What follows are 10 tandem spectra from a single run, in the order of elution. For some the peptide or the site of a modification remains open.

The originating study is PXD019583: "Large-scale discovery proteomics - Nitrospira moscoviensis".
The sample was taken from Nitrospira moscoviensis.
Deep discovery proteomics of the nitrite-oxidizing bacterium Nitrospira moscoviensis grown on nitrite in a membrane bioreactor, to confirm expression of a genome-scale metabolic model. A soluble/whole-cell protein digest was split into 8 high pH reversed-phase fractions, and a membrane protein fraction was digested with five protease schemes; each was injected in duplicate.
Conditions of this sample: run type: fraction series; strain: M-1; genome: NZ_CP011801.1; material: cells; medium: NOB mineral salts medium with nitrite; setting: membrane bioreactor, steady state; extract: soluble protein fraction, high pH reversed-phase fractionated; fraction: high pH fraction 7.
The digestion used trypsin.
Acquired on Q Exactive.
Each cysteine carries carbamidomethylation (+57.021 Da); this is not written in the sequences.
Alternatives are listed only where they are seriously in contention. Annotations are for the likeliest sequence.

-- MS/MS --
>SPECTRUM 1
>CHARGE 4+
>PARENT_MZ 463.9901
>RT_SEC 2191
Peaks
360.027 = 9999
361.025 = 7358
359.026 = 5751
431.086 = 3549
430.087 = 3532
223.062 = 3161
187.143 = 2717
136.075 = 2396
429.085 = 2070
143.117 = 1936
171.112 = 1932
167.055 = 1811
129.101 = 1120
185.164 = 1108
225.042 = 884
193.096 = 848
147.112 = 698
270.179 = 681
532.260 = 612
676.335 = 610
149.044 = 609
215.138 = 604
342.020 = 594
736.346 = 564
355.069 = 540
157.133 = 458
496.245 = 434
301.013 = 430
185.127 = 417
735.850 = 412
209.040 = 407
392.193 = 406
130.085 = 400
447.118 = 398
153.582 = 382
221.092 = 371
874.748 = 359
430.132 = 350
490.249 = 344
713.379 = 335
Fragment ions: 147.11 [y1 +K]; 392.19 [y3 +NM]; 713.38 [y6 +HAL]; 735.85 [y14(2+)]; 171.11 [b2 +VA]; 270.18 [b3 +V]; 129.10 [y1-H2O]; 130.09 [y1-NH3]; 143.12 [a2]; 136.08 [Imm-Y]; 736.35 [y14(2+) 13C]
Candidate: VAVIGYGSQGHAHALNMK (confidence 90%)
Mods: none
Organism: Nitrospira moscoviensis
Precursor neutral mass: 1851.931 Da

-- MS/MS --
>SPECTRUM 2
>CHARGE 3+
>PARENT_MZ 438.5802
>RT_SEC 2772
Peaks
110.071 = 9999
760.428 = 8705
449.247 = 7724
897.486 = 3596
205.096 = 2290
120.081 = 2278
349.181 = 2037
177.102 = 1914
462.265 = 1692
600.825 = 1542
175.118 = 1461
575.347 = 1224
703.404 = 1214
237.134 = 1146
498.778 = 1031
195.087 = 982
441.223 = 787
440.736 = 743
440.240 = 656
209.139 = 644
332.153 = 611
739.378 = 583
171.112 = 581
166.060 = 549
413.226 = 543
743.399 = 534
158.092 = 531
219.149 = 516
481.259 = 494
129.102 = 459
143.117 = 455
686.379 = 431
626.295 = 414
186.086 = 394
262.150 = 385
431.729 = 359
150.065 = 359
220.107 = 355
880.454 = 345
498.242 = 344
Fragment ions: 175.12 [y1 +R]; 897.49 [b8]; 449.25 [b8(2+)]; 158.09 [y1-NH3]; 120.08 [b2-NH3(2+)]; 880.45 [b8-NH3]; 440.24 [b8-H2O(2+)]; 440.74 [b8-NH3(2+)]
Candidate: RVGIVADWLER (confidence 25%)
Precursor neutral mass: 1312.719 Da

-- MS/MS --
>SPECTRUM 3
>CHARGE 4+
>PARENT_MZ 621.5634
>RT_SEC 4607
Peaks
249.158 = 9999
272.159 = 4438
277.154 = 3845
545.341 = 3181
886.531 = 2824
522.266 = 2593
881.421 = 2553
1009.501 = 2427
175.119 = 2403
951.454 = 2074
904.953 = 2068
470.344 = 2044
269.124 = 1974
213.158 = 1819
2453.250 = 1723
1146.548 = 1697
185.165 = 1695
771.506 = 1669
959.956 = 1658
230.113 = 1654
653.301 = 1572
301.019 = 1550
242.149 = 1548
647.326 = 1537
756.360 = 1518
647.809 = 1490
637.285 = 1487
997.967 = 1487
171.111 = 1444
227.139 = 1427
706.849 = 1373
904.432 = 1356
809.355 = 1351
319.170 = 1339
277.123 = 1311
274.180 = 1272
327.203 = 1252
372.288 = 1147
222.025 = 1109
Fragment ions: 522.27 [y5]; 653.30 [y6 +M]; 881.42 [y8 +DL]; 1009.50 [y9 +K]; 1146.55 [y10 +H]; 647.33 [y11(2+) +F]; 904.43 [y16(2+)]; 272.16 [b3 +SAI]; 277.15 [y2-NH3]; 959.96 [y17-NH3(2+)]
Candidate: SAIYLQGTQLDFHKDLMGGNFK (confidence 90%)
Mods: none
Organism: Nitrospira moscoviensis
Precursor neutral mass: 2482.224 Da

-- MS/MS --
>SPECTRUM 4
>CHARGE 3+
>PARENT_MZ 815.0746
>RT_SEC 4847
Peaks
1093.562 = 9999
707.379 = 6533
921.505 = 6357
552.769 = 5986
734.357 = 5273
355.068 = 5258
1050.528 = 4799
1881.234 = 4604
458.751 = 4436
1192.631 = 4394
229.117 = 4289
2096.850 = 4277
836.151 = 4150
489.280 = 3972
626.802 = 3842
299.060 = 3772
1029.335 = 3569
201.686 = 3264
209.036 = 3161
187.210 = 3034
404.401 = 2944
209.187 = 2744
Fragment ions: 489.28 [y5]; 707.38 [y7 +FA]; 921.51 [y9 +TL]; 1093.56 [y11 +GD]; 1192.63 [y12 +V]; 1050.53 [y19(2+)]; 229.12 [b2 +VE]; 734.36 [b6]; 552.77 [b9(2+) +PIC]
Candidate: VEDPRHPICFVGDTLFAGSIGR (confidence 90%)
Mods: only the fixed ones
Organism: Nitrospira moscoviensis
Precursor neutral mass: 2442.202 Da

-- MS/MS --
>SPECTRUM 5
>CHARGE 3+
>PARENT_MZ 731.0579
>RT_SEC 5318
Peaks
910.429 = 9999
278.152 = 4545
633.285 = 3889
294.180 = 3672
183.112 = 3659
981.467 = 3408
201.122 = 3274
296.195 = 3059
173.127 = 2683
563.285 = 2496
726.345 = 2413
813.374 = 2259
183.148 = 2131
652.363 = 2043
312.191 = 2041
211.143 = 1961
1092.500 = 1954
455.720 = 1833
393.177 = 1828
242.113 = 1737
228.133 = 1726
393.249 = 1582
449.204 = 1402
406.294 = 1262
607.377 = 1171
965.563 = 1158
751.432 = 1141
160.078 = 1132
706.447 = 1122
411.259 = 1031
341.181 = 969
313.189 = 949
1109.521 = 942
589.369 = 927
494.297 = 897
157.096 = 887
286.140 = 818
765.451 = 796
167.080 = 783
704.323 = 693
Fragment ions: 278.15 [y2 +MK]; 393.18 [y3 +D]; 563.29 [y5 +GL]; 726.35 [y6 +Y]; 813.37 [y7 +S]; 910.43 [y8 +P]; 455.72 [y8(2+)]; 981.47 [y9 +A]; 1109.52 [y10 +Q]; 201.12 [b2 +VT]; 411.26 [b4 +LP]; 1092.50 [y10-NH3]; 183.11 [b2-H2O]; 296.20 [b3-H2O]; 393.25 [b4-H2O]; 607.38 [b6-H2O]; 706.45 [b7-H2O]; 965.56 [b10-H2O]; 173.13 [a2]; 183.15 [int LP-CO]; 211.14 [int LP]; 228.13 [int VQ]; 286.14 [int GLD]; 294.18 [int TLP-H2O]; 312.19 [int TLP]; 449.20 [int YGLD]; 633.29 [int PSYGLD]
Candidate: VTLPLTVTGTVQAPSYGLDMK (confidence 99%)
Mods: none
Organism: Nitrospira moscoviensis
Precursor neutral mass: 2190.152 Da

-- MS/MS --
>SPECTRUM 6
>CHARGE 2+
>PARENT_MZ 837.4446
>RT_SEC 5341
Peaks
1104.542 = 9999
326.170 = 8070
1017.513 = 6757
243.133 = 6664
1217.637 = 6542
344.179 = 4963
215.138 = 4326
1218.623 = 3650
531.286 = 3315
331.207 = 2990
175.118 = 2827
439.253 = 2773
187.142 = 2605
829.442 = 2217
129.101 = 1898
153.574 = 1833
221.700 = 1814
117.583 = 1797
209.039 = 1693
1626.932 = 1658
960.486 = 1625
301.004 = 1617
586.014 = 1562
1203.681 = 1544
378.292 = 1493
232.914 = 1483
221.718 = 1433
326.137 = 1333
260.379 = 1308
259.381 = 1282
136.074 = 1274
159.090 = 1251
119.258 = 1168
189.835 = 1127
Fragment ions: 175.12 [y1 +R]; 331.21 [y3 +GV]; 531.29 [y5 +AE]; 829.44 [y8 +QAV]; 960.49 [y9 +M]; 1017.51 [y10 +G]; 1104.54 [y11 +S]; 243.13 [b2 +LE]; 344.18 [b3 +T]; 326.17 [b3-H2O]; 439.25 [b4-H2O]; 215.14 [a2]
Candidate: LETILSGMQAVAEGVR (confidence 99%)
Mods: none
Organism: Nitrospira moscoviensis
Precursor neutral mass: 1672.875 Da

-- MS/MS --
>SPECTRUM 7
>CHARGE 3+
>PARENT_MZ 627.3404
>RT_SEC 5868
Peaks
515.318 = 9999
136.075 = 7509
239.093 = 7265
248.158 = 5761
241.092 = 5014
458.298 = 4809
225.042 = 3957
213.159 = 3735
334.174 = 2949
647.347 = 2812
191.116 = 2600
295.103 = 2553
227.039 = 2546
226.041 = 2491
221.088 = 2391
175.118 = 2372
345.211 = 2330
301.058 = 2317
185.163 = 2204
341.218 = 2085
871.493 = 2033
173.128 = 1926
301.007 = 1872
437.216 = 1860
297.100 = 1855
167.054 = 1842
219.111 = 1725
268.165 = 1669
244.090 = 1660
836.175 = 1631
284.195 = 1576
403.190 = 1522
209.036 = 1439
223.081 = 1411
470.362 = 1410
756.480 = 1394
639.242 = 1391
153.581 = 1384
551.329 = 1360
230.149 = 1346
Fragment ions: 248.16 [y2 +TK]; 458.30 [y4 +PI]; 515.32 [y5 +G]; 871.49 [y8 +DQI]; 221.09 [b2 +YG]; 334.17 [b3 +L]; 230.15 [y2-H2O]; 268.17 [int IGP]; 284.20 [int LVA]; 341.22 [int GLVA]; 136.08 [Imm-Y]
Candidate: YGLVAFASSLDQIGPITK (confidence 90%)
Mods: none
Organism: Nitrospira moscoviensis
Precursor neutral mass: 1878.999 Da

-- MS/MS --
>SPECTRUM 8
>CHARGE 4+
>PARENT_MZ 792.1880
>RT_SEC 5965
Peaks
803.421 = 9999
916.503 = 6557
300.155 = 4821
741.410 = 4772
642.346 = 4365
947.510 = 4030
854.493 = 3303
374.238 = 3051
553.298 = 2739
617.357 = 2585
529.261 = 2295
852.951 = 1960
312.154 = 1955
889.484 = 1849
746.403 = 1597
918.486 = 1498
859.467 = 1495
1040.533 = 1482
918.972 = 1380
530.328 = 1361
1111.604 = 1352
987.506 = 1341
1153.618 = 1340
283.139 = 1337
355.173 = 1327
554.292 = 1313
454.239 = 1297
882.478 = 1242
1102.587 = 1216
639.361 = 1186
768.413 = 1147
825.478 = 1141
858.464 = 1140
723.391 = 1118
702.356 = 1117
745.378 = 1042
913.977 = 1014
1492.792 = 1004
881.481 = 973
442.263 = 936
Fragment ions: 374.24 [y3 +NIK]; 530.33 [y5 +GV]; 617.36 [y6 +S]; 746.40 [y7 +E]; 803.42 [y8 +G]; 916.50 [y9 +L]; 723.39 [y22(3+)]; 300.16 [b3 +PTT]; 529.26 [b5 +TQ]; 642.35 [b6 +L]; 741.41 [b7 +V]; 854.49 [b8 +I]; 947.51 [b19(2+)]; 881.48 [b18-NH3(2+)]; 442.26 [int TQLV]; 553.30 [int PGVLAD]
Candidate: PTTTQLVISGQSKPGVLADVASVLGESGVNIK (confidence 90%)
Mods: none
Organism: Nitrospira moscoviensis
Precursor neutral mass: 3164.723 Da

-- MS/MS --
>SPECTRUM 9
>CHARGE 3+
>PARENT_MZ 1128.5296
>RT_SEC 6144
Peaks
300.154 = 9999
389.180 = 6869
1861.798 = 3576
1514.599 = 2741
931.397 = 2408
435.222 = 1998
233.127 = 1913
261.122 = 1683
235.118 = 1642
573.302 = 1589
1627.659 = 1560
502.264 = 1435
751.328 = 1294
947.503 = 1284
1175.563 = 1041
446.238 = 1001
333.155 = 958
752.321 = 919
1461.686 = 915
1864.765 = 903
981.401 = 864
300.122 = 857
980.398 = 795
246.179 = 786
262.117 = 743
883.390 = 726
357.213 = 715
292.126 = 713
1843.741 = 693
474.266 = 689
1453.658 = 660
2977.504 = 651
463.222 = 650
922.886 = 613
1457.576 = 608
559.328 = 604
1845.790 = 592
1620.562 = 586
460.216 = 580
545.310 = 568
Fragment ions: 246.18 [y2 +VK]; 751.33 [y6]; 980.40 [y9 +GGD]; 1457.58 [y13]; 1514.60 [y14 +G]; 1627.66 [y15 +I]; 1861.80 [y17 +PH]; 931.40 [y17(2+)]; 300.15 [b3 +VEA]; 463.22 [b4 +Y]; 357.21 [y3-H2O]; 922.89 [y17-NH3(2+)]; 435.22 [a4]; 233.13 [int YP-CO]; 235.12 [int PH]; 261.12 [int YP]; 262.12 [int FN]; 292.13 [int YQ]; 333.16 [int AFN]; 389.18 [int PYQ]; 446.24 [int IAFN]; 502.26 [int PYQI]; 573.30 [int PYQIA]; 981.40 [y9 13C]
Candidate: VEAYPYQIAFNLLPHIGSFNEGGDCSEEVK (confidence 90%)
Mods: only the fixed ones
Organism: Nitrospira moscoviensis
Precursor neutral mass: 3382.567 Da

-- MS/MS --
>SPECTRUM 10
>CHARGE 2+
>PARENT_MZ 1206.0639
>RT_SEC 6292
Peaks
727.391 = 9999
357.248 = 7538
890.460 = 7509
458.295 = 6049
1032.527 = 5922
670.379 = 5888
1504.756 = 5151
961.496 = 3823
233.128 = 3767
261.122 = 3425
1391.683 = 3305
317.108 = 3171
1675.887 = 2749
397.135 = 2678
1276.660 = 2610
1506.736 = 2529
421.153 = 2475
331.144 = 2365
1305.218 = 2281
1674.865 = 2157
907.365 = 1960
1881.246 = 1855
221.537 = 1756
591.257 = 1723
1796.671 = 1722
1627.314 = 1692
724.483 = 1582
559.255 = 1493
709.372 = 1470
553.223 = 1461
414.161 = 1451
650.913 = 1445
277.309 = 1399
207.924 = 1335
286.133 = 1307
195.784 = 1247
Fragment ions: 357.25 [y3 +PLK]; 458.30 [y4 +T]; 670.38 [y6 +PD]; 727.39 [y7 +G]; 890.46 [y8 +Y]; 961.50 [y9 +A]; 1032.53 [y10 +A]; 1276.66 [y12 +ML]; 1391.68 [y13 +D]; 1504.76 [y14 +L]; 1674.87 [y16 +GL]; 317.11 [b3 +SDN]; 414.16 [b4 +P]; 907.37 [b8]; 397.14 [b4-NH3]; 233.13 [int PY-CO]; 261.12 [int PY]; 331.14 [int CGL]; 421.15 [int PYC]; 591.26 [int PYCGL]
Candidate: SDNPYCGLLDMLAAYGPDTPLK (confidence 99%)
Mods: only the fixed ones
Organism: Nitrospira moscoviensis
Precursor neutral mass: 2410.113 Da